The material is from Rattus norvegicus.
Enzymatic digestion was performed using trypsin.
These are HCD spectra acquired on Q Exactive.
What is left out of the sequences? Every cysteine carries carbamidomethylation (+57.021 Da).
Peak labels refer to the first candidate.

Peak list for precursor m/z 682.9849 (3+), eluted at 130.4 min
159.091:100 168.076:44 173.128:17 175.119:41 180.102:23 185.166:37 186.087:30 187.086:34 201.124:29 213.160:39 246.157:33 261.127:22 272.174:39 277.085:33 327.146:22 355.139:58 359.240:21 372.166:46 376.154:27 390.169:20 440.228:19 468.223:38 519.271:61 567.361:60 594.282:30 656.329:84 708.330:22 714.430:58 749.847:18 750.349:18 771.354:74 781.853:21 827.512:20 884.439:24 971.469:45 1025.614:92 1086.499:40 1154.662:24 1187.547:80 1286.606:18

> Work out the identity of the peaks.
175.119  y1 +R
246.157  y2 +A
359.240  y3 +I
519.271  y4 +C
656.329  y5 +H
771.354  y6 +D
884.439  y7 +L
971.469  y8 +S
1086.499  y9 +D
1187.547  y10 +T
594.282  y10²⁺
1286.606  y11 +V
708.330  y12²⁺ +E
781.853  y13²⁺ +M(ox)
186.087  b2 +QG
372.166  b3 +W
749.847  y13-CH4SO²⁺
168.076  b2-H2O
355.139  b3-NH3
468.223  b4-NH3
173.128  VT-CO internal
201.124  VT internal
261.127  LM(ox) internal
277.085  M(ox)E internal
376.154  M(ox)EV internal
390.169  LM(ox)E internal
159.091  imm. W
750.349  y13-CH4SO²⁺ iso1

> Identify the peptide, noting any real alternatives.
1. QGWLM(ox)EVTDSLDHCIAR [almost certain]

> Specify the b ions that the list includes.
b2 and b3.

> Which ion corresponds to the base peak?
The ion imm. W gives the peak at m/z 159.091; it corresponds to the immonium ion of tryptophan.

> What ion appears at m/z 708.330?
The annotation at m/z 708.330 is y12²⁺, which stands for the last 12 residues (EVTDSLDHCIAR), charge 2+.